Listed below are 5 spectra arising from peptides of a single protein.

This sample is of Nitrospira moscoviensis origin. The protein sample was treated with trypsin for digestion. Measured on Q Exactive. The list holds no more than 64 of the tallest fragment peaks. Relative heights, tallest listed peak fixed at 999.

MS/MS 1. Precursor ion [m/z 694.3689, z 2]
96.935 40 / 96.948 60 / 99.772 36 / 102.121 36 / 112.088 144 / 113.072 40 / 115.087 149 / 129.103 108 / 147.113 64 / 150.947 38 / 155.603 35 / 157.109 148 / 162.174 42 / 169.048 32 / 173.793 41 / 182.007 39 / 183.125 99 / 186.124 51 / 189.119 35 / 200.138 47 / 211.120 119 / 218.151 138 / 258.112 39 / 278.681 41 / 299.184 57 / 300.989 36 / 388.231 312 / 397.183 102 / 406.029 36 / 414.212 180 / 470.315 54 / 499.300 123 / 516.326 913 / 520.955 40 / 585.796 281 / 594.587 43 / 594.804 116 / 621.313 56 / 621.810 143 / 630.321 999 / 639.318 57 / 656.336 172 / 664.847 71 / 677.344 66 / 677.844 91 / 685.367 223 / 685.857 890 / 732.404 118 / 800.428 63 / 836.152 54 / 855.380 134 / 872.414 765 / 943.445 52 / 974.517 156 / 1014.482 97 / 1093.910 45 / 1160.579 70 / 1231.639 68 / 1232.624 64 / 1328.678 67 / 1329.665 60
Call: RAGELETDAARAK, confident
Fragment annotation: imm(R-NH3) 112.088, y1-H2O 129.103, y1 147.113, y2-H2O 200.138, b2-NH3 211.120, y2 218.151, internal AAR 299.184, b4-NH3 397.183, b4 414.212, y5-NH3 499.300, y5 516.326, b11^2 585.796, b12^2 621.313, b6-NH3 639.318, b6 656.336, p-H2O^2 685.367, p-NH3^2 685.857, y7 732.404, b8-NH3 855.380, b8 872.414, b9 943.445, y9 974.517, b10 1014.482, y11 1160.579, y12 1231.639

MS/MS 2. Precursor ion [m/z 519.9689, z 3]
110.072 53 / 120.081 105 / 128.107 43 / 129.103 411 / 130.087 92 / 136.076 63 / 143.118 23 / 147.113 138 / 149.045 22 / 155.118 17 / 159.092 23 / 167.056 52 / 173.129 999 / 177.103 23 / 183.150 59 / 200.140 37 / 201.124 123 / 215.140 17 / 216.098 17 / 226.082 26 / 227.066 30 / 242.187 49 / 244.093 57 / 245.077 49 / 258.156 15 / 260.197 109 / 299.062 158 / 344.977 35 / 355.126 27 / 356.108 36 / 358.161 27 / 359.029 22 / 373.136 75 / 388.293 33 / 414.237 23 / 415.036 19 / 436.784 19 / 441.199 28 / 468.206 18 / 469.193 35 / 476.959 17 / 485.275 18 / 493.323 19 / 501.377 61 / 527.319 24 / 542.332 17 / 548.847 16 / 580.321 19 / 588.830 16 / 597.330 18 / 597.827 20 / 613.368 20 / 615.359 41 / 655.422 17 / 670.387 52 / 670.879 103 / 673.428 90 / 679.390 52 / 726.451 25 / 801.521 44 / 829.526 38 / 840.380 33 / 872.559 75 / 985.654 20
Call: SLQDEIAKGDIKLK, confident
Fragment annotation: y1-H2O 129.103, y1-NH3 130.087, y1 147.113, a2 173.129, internal AK 200.140, b2 201.124, internal QD-CO 216.098, internal DE-H2O 227.066, y2-H2O 242.187, internal QD 244.093, internal DE 245.077, y2 260.197, internal QDE-H2O 355.126, internal DEI 358.161, internal QDE 373.136, y3 388.293, internal KGDI 414.237, y8^2 436.784, y9^2 493.323, y4 501.377, y11^2 615.359, y6-H2O 655.422, y12-H2O^2 670.387, y12-NH3^2 670.879, y6 673.428, y12^2 679.390, y7 801.521, y8 872.559

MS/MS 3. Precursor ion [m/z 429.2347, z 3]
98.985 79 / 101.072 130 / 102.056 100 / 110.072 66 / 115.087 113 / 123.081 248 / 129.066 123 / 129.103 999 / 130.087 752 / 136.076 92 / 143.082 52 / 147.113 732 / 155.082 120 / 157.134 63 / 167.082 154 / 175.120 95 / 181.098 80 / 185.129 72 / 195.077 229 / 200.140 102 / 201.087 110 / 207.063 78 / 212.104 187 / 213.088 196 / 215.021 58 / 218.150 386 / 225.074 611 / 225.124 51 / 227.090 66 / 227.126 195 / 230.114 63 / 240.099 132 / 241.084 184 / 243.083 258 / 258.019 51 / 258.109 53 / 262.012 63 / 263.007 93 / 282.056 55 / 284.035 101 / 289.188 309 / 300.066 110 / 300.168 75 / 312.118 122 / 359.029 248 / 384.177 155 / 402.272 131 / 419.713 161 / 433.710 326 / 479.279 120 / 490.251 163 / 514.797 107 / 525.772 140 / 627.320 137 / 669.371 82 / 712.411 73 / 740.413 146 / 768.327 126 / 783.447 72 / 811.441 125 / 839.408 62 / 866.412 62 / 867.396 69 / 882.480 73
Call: QEAADRNVIAAK, confident
Fragment annotation: a1 101.072, imm(E) 102.056, internal AA-CO 115.087, y1-H2O 129.103, y1-NH3 130.087, internal AA 143.082, y1 147.113, internal IA-CO 157.134, internal IA 185.129, y2-H2O 200.140, internal EA 201.087, y2 218.150, a2 230.114, b2-H2O 240.099, b2-NH3 241.084, b2 258.109, y3 289.188, b3-NH3 312.118, b7-H2O^2 384.177, y4 402.272, b8-H2O^2 433.710, y9^2 479.279, b9-H2O^2 490.251, y10^2 514.797, b10-H2O^2 525.772, b7-NH3 768.327, b8-H2O 866.412, b8-NH3 867.396

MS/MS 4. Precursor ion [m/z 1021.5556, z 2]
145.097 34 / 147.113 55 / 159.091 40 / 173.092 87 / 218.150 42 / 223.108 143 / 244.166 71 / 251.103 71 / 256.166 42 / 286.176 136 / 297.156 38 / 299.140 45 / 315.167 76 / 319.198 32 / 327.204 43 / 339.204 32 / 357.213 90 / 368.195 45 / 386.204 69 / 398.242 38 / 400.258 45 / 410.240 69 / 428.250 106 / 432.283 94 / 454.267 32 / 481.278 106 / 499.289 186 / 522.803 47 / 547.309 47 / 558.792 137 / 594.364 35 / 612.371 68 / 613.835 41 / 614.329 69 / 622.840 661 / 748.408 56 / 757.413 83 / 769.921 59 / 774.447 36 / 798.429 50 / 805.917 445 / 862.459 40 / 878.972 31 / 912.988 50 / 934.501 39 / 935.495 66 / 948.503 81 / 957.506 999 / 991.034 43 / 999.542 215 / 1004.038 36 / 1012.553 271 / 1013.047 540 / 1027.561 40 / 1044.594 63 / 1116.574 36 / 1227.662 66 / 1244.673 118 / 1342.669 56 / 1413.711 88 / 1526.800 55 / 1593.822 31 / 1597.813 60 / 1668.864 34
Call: TAIAAALADAENRARDLTAK, confident
Fragment annotation: a2 145.097, y1 147.113, b2 173.092, y2 218.150, internal AIA 256.166, b3 286.176, y3 319.198, internal AIAA 327.204, b4-H2O 339.204, b4 357.213, a5 400.258, b5-H2O 410.240, b5 428.250, y4 432.283, b6-H2O 481.278, b6 499.289, y5 547.309, b7-H2O 594.364, b7 612.371, y11-H2O^2 613.835, y11-NH3^2 614.329, y11^2 622.840, b15^2 748.408, y7 774.447, b9 798.429, b16^2 805.917, b17^2 862.459, y17^2 878.972, b18^2 912.988, b19^2 948.503, p-H2O^2 1012.553, p-NH3^2 1013.047, y9-NH3 1027.561, y9 1044.594, y11 1244.673, y12-NH3 1342.669, y13-NH3 1413.711, y14-NH3 1526.800, y16-NH3 1668.864

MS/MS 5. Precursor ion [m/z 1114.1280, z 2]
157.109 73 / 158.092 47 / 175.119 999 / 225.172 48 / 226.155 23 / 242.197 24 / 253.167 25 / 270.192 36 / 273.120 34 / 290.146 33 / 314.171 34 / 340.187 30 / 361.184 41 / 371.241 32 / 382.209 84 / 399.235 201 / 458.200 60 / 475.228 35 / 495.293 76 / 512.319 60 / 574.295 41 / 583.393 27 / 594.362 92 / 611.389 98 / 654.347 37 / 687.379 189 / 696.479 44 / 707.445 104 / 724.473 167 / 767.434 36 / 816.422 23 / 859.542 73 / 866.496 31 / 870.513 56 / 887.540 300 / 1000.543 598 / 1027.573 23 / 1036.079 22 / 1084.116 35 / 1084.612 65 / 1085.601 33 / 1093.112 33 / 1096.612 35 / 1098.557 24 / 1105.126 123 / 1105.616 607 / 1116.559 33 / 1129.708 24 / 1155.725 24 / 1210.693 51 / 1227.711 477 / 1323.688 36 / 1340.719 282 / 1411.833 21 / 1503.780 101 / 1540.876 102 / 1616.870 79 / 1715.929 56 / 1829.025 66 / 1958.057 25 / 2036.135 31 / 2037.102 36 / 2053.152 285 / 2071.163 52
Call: RIEIVLYPKDLAEIVNADR, confident
Fragment annotation: y1-H2O 157.109, y1-NH3 158.092, y1 175.119, internal PK 226.155, a2 242.197, b2-NH3 253.167, b2 270.192, y2-NH3 273.120, y2 290.146, internal LAE 314.171, y3 361.184, a3 371.241, b3-NH3 382.209, b3 399.235, y4-NH3 458.200, y4 475.228, b4-NH3 495.293, b4 512.319, y5 574.295, a5 583.393, b5-NH3 594.362, b5 611.389, internal PKDLAE 654.347, y6 687.379, a6 696.479, b6-NH3 707.445, b6 724.473, y7 816.422, a7 859.542, b7-NH3 870.513, b7 887.540, y9 1000.543, y18-NH3^2 1027.573, y18^2 1036.079, p-H2O^2 1105.126, p-NH3^2 1105.616, b10-NH3 1210.693, b10 1227.711, y12-NH3 1323.688, y12 1340.719, b12 1411.833, y13 1503.780, b13 1540.876, y14 1616.870, y15 1715.929, y16 1829.025, y17 1958.057, b18 2053.152, y18 2071.163

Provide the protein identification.
OmpA-like domain-containing protein (NITMOv2_2507, A0A0K2GD97).

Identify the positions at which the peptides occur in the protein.
TAIAAALADAENRARDLTAK (167-186), RAGELETDAARAK (221-233), QEAADRNVIAAK (251-262), SLQDEIAKGDIKLK (363-376), RIEIVLYPKDLAEIVNADR (495-513).

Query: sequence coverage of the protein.
That is 78 of 513 residues, so 15%.